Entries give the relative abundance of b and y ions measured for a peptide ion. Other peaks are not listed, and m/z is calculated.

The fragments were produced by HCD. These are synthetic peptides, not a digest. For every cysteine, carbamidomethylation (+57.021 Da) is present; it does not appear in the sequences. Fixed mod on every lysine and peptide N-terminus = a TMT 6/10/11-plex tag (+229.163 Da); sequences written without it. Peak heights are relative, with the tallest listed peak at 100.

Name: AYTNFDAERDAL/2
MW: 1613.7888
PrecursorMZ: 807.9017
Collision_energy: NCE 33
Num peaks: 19
132.102 3 y1
301.207 43 b1
464.271 25 b2
474.267 23 y4
565.318 16 b3
603.310 3 y5
649.322 17 b9^2+
674.347 100 y6
679.361 23 b4
706.836 70 b10^2+
789.374 7 y7
826.430 14 b5
936.442 7 y8
941.457 78 b6
1012.494 17 b7
1050.485 12 y9
1141.536 17 b8
1151.533 18 y10
1314.596 21 y11

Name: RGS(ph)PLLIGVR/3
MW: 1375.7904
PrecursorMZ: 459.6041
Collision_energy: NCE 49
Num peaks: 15
175.119 83 y1
193.639 100 b1^2+
222.150 37 b2^2+
222.650 7 y4^2+
274.187 5 y2
305.649 4 b3^2+
331.209 37 y3
384.261 1 y7^2+
386.271 9 b1
410.718 3 b5^2+
443.293 4 b2
444.293 40 y4
557.377 25 y5
670.461 8 y6
767.514 7 y7

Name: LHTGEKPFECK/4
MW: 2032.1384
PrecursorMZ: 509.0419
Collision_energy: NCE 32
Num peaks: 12
240.660 59 b2^2+
268.657 5 y2^2+
291.184 28 b3^2+
319.695 31 b4^2+
343.254 100 b1
375.566 38 b6^3+
376.276 64 y1
384.216 39 b5^2+
407.917 8 b7^3+
455.239 9 y5^2+
456.940 1 b8^3+
480.313 66 b2

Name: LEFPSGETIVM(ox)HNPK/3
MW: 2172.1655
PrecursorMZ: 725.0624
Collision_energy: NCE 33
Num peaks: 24
343.254 6 b1
362.719 10 y4^2+
376.276 19 y1
436.237 3 y5^2+
472.297 15 b2
473.328 100 y2
485.771 3 y6^2+
587.371 26 y3
592.837 1 y8^2+
619.365 22 b3
716.418 1 b4
724.430 15 y4
777.911 1 y12^2+
803.450 7 b5
850.929 2 b13^2+
851.445 3 y13^2+
860.472 6 b6
871.466 4 y5
970.534 2 y6
989.514 14 b7
1090.562 18 b8
1203.646 9 b9
1302.714 8 b10
1449.750 2 b11

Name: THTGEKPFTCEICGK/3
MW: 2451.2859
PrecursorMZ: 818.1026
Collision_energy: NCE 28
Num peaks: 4
376.276 100 y1
556.827 100 b6^2+
593.328 100 y3
809.427 100 b10^2+

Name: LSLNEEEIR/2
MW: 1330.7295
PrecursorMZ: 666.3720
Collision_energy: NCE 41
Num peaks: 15
175.119 96 y1
288.203 100 y2
343.254 40 b1
417.246 22 y3
430.286 46 b2
543.370 28 b3
546.288 25 y4
657.413 42 b4
675.331 6 y5
786.456 33 b5
789.374 5 y6
902.458 6 y7
915.498 28 b6
989.490 16 y8
1044.541 14 b7

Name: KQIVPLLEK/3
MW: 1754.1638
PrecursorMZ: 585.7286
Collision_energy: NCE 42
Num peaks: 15
294.218 15 b1^2+
358.247 100 b2^2+
376.276 33 y1
414.789 94 b3^2+
464.323 46 b4^2+
505.318 26 y2
512.850 5 b5^2+
569.392 9 b6^2+
587.428 9 b1
618.402 29 y3
625.934 2 b7^2+
715.487 13 b2
731.486 11 y4
828.539 47 y5
927.639 9 b4

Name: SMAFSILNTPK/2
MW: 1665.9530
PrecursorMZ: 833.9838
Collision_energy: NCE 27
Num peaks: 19
317.202 16 b1
376.276 8 y1
448.243 19 b2
473.328 100 y2
519.280 28 b3
574.376 23 y3
666.348 24 b4
688.419 30 y4
753.380 21 b5
801.503 38 y5
866.464 31 b6
914.587 12 y6
979.548 23 b7
1001.619 18 y7
1093.591 15 b8
1148.688 11 y8
1194.639 27 b9
1219.725 7 y9
1350.765 4 y10

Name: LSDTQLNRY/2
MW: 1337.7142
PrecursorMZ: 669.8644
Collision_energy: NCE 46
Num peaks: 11
182.081 12 y1
338.182 10 y2
343.254 29 b1
430.286 16 b2
452.225 6 y3
545.313 100 b3
565.309 6 y4
646.361 33 b4
774.419 32 b5
794.416 30 y6
1001.547 9 b7

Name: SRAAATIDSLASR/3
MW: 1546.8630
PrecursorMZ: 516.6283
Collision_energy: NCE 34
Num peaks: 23
175.119 22 y1
237.155 9 b2^2+
262.151 3 y2
272.674 2 b3^2+
308.192 3 b4^2+
333.188 10 y3
343.711 3 b5^2+
394.235 13 b6^2+
446.272 6 y4
450.777 6 b7^2+
508.290 100 b8^2+
533.304 54 y5
551.806 40 b9^2+
608.348 20 b10^2+
643.867 20 b11^2+
648.331 34 y6
687.383 8 b12^2+
761.415 9 y7
787.462 3 b6
862.463 5 y8
933.500 2 y9
1004.537 1 y10
1102.605 2 b9